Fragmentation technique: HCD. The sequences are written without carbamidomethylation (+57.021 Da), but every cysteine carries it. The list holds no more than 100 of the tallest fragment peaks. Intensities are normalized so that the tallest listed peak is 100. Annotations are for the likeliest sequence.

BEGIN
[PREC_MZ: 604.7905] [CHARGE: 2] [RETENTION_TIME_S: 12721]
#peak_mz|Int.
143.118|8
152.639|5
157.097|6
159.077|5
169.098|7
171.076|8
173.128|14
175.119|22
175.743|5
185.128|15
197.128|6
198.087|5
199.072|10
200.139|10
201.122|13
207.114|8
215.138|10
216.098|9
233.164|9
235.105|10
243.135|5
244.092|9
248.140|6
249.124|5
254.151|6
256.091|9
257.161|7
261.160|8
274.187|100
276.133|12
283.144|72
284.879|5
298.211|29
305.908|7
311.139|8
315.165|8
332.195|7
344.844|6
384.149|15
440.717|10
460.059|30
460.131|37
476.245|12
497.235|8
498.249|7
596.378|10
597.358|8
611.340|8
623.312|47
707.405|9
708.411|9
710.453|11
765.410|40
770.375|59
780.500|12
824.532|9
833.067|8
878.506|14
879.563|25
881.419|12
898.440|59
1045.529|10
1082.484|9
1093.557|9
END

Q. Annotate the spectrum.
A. 175.119: y1 +R | 274.187: y2 +V | 476.245: y4 +SD | 623.312: y5 +F | 770.375: y6 +F | 898.440: y7 +Q | 311.139: b2 +YF | 257.161: y2-NH3 | 881.419: y7-NH3 | 440.717: y7-H2O^2 | 283.144: a2 | 207.114: int. FS-CO | 235.105: int. FS | 248.140: int. FQ-CO | 276.133: int. FQ

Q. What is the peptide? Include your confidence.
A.
* YFQFFSDVR, almost certain, 99%

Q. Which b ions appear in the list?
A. b2.

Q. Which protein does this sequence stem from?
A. Plectin (PLEC, Q15149), residues 861 to 869.